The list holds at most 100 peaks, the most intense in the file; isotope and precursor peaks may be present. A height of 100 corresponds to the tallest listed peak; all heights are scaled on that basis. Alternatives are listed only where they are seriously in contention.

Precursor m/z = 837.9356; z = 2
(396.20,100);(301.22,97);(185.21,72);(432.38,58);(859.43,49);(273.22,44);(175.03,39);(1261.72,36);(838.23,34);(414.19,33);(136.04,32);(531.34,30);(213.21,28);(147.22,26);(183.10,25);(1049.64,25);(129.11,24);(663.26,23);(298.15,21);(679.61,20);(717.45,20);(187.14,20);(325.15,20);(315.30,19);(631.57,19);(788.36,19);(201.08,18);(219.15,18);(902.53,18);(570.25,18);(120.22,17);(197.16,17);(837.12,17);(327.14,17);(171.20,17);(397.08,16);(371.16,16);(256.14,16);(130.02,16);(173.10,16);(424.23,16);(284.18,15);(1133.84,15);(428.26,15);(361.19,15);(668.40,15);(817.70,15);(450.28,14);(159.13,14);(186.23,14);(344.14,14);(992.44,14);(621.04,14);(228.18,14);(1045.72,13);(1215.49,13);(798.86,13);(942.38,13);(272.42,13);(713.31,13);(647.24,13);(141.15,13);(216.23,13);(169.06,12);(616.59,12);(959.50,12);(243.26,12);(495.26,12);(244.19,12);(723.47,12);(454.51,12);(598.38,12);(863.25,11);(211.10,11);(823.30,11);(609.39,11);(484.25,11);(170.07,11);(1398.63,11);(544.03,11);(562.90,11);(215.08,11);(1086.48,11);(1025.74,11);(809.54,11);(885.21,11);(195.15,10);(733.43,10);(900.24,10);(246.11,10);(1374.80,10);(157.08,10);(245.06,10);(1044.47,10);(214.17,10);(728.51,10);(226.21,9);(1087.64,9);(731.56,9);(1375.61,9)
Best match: HYLPDGPGAVFAFGVK
Probability correct: 0.99
Formula: C81H115N19O20
Source protein: O-acetylhomoserine/O-acetylserine sulfhydrylase (MSMEI_0232, I7FCS7)
Protein positions: 333-348
Precursor neutral mass: 1673.857 Da
Order taken from the database: H1-Y2, P4-D5, G6-V10, F11-A12, F13-G14
Peak identities:
120.22  immonium F
129.11  y1-H2O
136.04  immonium Y
147.22  y1
228.18  y2-H2O
246.11  y2
273.22  a2
301.22  b2
396.20  b3-H2O
397.08  b3-H2O 13C
414.19  b3
432.38  y4-H2O
450.28  y4
598.38  a5
631.57  y13²⁺
668.40  y6
1049.64  y11
1261.72  y13
1374.80  y14
1375.61  y14 13C

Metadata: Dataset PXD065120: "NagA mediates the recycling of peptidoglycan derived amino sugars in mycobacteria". This one is from Mycolicibacterium smegmatis. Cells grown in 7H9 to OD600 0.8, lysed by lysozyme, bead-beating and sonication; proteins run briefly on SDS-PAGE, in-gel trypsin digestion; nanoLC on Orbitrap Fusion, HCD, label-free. Experimental condition: material: whole cells; medium: Middlebrook 7H9; time: mid-exponential phase (OD600 0.8); genotype: wild type. Cleaved with trypsin. Instrument = Orbitrap Fusion. Fragment masses are of low resolution, good to about 0.5 m/z.